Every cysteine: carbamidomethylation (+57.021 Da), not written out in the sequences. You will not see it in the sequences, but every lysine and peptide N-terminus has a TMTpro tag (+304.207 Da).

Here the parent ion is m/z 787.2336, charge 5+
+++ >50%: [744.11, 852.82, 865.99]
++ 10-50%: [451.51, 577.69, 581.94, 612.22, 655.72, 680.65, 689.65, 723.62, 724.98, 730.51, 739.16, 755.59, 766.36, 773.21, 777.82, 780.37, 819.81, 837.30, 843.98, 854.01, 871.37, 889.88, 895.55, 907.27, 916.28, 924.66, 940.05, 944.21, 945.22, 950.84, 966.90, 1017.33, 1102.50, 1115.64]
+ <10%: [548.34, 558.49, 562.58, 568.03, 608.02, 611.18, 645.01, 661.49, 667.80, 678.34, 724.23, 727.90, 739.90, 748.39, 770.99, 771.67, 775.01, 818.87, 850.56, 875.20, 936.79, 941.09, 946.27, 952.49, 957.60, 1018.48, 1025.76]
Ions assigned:
852.82	y18+++ or b13++
744.11	y15+++
1017.33	y13++
689.65	b10++
739.16	b11++
837.30	y9++
1115.64	y15++
581.94	b8++
950.84	b15++
451.51	y1
748.39	b5
661.49	b4
Leading candidate: DGLASYNHSQVVQPVTTTGPEHSKPLEK (prob. 0.99)
Mods: only the fixed ones; Molecular formula: C155[13C]21H282N40[15N]6O54; Mass error: +1.4 ppm; Explained intensity: 36%; Bond coverage: 9 of 27; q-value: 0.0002; Protein match: Aryl hydrocarbon receptor nuclear translocator (ARNT, P27540); Precursor neutral mass: 3931.132 Da; Stretches of unproven order: D1-A4, Y6-H8, S9-Q10, V12-Q13, P14-V15, T16-G19, P20-E27

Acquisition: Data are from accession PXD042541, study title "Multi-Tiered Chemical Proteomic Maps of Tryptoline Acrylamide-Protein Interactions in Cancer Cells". Origin (species): Homo sapiens. Sample conditions: strain: Ramos; material: cells. The proteins had been digested by trypsin. The technique used to fragment the peptides was CID. The fragment scans are low resolution (about ±0.5 m/z).